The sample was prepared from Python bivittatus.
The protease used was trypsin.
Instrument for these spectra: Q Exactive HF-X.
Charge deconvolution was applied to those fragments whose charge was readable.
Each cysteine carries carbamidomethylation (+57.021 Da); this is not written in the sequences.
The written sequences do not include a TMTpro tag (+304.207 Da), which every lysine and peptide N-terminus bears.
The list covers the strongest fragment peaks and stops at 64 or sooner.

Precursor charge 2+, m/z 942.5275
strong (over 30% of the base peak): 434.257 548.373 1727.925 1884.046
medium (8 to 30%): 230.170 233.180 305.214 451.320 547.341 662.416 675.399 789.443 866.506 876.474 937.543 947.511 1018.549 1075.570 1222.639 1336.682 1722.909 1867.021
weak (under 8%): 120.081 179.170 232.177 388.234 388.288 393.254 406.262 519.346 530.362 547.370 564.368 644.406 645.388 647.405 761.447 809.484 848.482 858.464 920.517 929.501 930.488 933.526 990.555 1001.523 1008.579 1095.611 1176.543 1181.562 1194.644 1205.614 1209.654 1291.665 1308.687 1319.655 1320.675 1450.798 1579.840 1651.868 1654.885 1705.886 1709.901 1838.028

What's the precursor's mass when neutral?
Mass (neutral) 1883.040 Da, computed as (m/z − 1.00728) × 2.

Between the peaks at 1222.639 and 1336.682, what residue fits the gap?
Observed 114.043, residue mass 114.043, matched to asparagine (N).

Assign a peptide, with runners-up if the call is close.
ELQNSAAGFNPK
Estimated confidence: very strong, 99%

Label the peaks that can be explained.
548.373 y2; 1884.046 prec; 434.257 b1; 1336.682 b10; 1018.549 b7; 662.416 y3; 675.399 b3; 947.511 b6; 866.506 y5; 876.474 b5; 547.341 b2; 451.320 y1; 1222.639 b9; 305.214 tag ion; 789.443 b4; 1075.570 b8; 937.543 y6; 1194.644 a9; 1095.611 y8; 1209.654 y9; 1008.579 y7; 929.501 b6-H2O; 406.262 a1; 809.484 y4; 848.482 a5; 858.464 b5-H2O; 519.346 a2; 1450.798 y11; 1308.687 a10; 647.405 a3; 645.388 y3-NH3; 761.447 a4; 1319.655 b10-NH3; 990.555 a7; 1320.675 y10-NH3; 933.526 prec-H2O^2; 930.488 b6-NH3; 644.406 y3-H2O; 120.081 F immonium; 530.362 y2-H2O; 920.517 y6-NH3; 1001.523 b7-NH3; 1205.614 b9-NH3

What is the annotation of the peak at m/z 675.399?
The identity of the m/z 675.399 peak is b3: the first 3 residues (ELQ), charge 1+.

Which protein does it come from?
Secretory carrier-associated membrane protein (SCAMP2, A0A9F2R4Q4), residues 106 to 117.

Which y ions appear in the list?
y1, y2, y3, y4, y5, y6, y7, y8, y9 and y11.

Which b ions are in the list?
b1, b2, b3, b4, b5, b6, b7, b8, b9 and b10.